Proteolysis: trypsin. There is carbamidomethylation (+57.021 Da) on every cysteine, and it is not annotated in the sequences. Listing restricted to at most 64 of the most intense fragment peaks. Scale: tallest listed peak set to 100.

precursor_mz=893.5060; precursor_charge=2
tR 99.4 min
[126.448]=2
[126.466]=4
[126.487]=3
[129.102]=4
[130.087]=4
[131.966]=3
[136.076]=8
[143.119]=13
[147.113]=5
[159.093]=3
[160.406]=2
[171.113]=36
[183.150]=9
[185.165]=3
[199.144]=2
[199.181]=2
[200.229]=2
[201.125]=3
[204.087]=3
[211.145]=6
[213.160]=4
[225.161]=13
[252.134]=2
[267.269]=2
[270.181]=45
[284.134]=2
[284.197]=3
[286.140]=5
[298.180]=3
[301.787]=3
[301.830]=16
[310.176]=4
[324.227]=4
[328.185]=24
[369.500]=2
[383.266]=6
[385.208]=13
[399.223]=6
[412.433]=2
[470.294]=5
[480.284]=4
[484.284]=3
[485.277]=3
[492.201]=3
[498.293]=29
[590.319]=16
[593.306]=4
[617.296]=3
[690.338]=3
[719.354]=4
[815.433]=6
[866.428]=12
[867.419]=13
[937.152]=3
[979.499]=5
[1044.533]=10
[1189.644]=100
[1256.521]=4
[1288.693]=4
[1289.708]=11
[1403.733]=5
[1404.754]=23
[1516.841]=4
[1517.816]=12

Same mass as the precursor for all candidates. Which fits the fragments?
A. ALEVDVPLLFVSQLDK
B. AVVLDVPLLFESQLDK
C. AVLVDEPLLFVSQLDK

Answer: B, AVVLDVPLLFESQLDK. Series b and y, matched ions: 2 for A, 13 for B and 8 for C.

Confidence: 99%
Peak identities:
y1-H2O+	129.10
y1-NH3+	130.09
a2+	143.12
y1+	147.11
b2+	171.11
internal PL-CO	183.15
internal VL-CO	185.17
internal VV	199.14
internal PL	211.15
internal VL	213.16
b3+	270.18
internal PLL	324.23
internal VLD	328.19
b4+	383.27
a5+	470.29
b5-H2O+	480.28
y4-H2O+	485.28
b5+	498.29
y5+	590.32
y6+	719.35
y7+	866.43
y8+	979.50
y10+	1189.64
y11+	1288.69
y12+	1403.73
y13+	1516.84